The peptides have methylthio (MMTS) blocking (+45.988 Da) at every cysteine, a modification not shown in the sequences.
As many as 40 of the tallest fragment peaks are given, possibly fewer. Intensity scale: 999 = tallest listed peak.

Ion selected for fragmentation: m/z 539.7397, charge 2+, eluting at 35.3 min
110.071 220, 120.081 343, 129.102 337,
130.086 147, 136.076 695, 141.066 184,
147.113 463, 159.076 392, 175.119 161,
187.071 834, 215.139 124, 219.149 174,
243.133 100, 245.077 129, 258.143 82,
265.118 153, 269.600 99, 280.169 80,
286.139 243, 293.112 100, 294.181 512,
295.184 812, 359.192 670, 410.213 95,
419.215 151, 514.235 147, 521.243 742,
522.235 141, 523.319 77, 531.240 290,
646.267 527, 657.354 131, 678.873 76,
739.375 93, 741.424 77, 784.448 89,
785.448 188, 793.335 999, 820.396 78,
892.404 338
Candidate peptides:
1. GEVFDGDPDK | 0.99
Modified residues: none | Calculated mass: 1077.4615 Da | Precursor error: +3.1 ppm | Intensity explained: 50% | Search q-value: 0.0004 | Protein's organism: Rattus norvegicus | Observed mass: 1077.465 Da | Residues the ladder does not order: G1-E2, G6-D7, P8-D9
Fragment annotation:
mz,ion
793.335,y7
187.071,b2
359.192,y3
646.267,y6
147.113,y1
159.076,a2
120.081,F immonium
892.404,y8
129.102,y1-H2O
531.240,y5
286.139,b3
130.086,y1-NH3
258.143,a3

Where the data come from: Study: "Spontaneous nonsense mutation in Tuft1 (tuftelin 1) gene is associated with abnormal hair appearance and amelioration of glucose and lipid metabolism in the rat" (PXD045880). The biological material was derived from Rattus norvegicus. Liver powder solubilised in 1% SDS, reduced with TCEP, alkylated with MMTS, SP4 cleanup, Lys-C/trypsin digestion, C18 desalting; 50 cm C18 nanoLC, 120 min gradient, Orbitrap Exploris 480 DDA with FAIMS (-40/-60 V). The sample: strain: BXH6 recombinant inbred; material: liver; genotype: wild type. Digested with trypsin. The peptide ions were fragmented by HCD; the mass spectrometer was Orbitrap Exploris 480.